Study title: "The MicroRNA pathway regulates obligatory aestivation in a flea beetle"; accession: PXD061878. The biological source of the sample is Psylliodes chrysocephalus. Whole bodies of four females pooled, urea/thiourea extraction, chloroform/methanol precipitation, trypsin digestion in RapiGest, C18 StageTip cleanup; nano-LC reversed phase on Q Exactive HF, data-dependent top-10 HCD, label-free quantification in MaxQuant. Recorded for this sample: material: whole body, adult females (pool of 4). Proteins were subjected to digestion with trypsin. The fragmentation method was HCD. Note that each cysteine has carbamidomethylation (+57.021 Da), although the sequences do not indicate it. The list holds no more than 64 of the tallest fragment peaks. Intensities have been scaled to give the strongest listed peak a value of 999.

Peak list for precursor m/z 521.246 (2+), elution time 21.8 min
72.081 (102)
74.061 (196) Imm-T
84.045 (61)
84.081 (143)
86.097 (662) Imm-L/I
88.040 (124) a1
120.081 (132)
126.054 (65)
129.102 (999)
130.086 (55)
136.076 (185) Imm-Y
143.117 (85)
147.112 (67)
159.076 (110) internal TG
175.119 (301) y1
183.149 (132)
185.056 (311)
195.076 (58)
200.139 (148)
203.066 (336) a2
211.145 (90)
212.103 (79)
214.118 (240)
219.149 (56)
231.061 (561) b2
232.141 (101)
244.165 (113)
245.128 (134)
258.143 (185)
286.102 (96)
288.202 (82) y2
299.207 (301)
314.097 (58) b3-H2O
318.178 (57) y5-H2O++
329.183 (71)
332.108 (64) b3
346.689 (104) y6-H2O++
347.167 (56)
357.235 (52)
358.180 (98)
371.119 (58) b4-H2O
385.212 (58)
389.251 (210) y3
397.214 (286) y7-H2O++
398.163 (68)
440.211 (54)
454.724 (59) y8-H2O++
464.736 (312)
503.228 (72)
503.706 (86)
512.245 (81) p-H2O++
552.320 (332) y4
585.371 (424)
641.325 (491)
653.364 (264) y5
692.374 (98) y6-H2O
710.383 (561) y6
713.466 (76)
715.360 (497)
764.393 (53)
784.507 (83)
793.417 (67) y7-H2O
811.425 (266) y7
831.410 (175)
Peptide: DDTGTYTIR
Assignment confidence: near certain
Elemental formula: C43H68N12O18
Bonds covered: 7 of 8
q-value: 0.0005
Protein: non-specific serine/threonine protein kinase (PSYICH_LOCUS4557, A0A9P0CR31)
Protein positions: 6188-6196
Organism: Psylliodes chrysocephalus
Likely co-fragmented peptide: SGLAKPLLSR (2+), giving 258.143 (b3); 329.183 (b4); 585.371 (y5); 713.466 (y6); 784.507 (y7)